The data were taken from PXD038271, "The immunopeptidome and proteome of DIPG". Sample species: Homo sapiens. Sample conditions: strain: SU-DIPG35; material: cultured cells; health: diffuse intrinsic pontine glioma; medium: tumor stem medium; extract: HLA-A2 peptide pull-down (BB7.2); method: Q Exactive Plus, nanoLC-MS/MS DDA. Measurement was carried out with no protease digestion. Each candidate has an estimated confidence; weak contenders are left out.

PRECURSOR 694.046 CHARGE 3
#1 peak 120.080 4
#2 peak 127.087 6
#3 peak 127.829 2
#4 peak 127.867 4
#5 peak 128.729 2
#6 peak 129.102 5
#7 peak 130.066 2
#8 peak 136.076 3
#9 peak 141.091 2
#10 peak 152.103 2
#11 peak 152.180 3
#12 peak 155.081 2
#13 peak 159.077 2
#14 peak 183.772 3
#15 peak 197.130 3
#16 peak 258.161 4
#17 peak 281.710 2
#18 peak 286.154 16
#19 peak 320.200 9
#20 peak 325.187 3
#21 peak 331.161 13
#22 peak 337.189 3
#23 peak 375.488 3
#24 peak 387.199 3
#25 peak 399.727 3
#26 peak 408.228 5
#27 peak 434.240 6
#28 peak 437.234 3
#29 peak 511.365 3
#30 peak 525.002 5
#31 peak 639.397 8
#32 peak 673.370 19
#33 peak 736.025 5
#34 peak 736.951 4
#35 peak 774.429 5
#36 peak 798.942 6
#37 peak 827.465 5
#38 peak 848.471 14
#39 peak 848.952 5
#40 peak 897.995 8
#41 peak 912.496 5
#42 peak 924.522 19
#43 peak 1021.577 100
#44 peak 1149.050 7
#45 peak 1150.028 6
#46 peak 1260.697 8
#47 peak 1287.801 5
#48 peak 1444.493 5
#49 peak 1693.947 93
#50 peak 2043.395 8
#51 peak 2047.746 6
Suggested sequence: VWTPPAPAPAAPPSTPAAPKR, 0.90
Molecular formula: C97H150N26O25
Theoretical neutral mass: 2079.1265 Da
Matched intensity: 61%
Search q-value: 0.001
Neutral mass: 2079.116 Da
Identified fragments: a2 at 258.161; b2 at 286.154; y6(2+) at 320.200; b3 at 387.199; PPAPA internal at 434.240; y6 at 639.397; y17(2+) at 798.942; y8 at 827.465; y19(2+) at 897.995; y9 at 924.522; y10 at 1021.577; y13 at 1260.697; y18 at 1693.947